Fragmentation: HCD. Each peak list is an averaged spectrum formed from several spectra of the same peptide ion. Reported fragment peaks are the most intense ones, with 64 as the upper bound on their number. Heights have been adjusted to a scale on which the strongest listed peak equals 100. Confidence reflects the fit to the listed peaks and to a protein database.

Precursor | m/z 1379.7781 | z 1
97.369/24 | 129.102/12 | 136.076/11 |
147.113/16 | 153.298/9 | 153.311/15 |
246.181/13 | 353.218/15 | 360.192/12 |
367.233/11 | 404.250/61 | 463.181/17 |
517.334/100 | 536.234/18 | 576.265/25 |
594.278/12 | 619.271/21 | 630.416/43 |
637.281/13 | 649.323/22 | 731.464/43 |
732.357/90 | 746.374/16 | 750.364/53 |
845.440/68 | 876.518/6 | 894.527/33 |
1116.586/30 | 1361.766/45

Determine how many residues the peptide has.
A total of 13 residues.

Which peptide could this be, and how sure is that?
{"IGVTDYTILGTVK": "99%"}

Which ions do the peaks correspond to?
129.102 y1-H2O
136.076 Y immonium
147.113 y1
246.181 y2
404.250 y4
517.334 y5
630.416 y6
649.323 b6
731.464 y7
732.357 b7-H2O
750.364 b7
845.440 b8-H2O
876.518 y8-H2O
894.527 y8
1116.586 b11-H2O
1361.766 parent-H2O